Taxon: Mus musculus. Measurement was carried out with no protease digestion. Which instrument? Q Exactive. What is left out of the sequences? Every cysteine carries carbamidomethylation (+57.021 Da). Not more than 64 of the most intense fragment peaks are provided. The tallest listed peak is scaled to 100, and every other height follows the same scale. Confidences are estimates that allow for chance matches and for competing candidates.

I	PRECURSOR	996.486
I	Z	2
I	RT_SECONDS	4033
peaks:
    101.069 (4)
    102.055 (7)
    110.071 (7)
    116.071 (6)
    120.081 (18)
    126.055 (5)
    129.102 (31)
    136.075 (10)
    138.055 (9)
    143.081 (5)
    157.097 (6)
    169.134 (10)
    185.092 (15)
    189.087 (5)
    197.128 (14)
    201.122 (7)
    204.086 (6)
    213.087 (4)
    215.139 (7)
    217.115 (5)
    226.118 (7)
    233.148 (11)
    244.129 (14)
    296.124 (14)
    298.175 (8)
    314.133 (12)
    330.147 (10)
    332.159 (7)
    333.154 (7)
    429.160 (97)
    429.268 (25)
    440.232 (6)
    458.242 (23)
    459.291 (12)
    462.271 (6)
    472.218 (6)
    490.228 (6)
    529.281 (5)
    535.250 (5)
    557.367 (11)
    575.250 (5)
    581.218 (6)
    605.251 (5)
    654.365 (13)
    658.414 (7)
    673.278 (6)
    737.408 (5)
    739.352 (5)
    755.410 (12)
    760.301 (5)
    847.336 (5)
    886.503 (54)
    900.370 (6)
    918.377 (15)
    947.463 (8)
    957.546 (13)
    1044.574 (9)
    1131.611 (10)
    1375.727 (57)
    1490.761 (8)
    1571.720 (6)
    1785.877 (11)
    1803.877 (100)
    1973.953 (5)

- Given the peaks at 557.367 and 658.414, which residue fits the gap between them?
  Gap of 101.047 observed, consistent with residue mass 101.048 for threonine (T).

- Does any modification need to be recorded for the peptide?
  No, none.

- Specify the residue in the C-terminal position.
  Residue: leucine or isoleucine (L/I).

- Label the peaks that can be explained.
  y2+ +TL 233.148 | y4+ +PV 429.268 | y5+ +K 557.367 | y6+ +T 658.414 | y8+ +PM 886.503 | y9+ +A 957.546 | y10+ +S 1044.574 | y11+ +S 1131.611 | y13+ +PF 1375.727 | y14+ +D 1490.761 | y17+ +PSE 1803.877 | b2+ +ST 189.087 | y2-H2O+ 215.139 | y17-H2O+ 1785.877 | internal-PS-CO 157.097 | internal-PV-CO 169.134 | internal-PS 185.092 | internal-PV 197.128 | internal-VT 201.122 | internal-DP 213.087 | internal-PSE-H2O 296.124 | internal-PVT 298.175 | internal-PSE 314.133 | internal-PMT 330.147 | internal-PFS 332.159 | internal-PSED 429.160 | internal-PMTK 458.242 | internal-PFSSA 490.228 | internal-PMTKPV 654.365 | internal-PSEDPF 673.278 | imm E 102.055 | imm F 120.081

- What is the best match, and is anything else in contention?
    STPSEDPFSSAPMTKPVTL, confident, 99%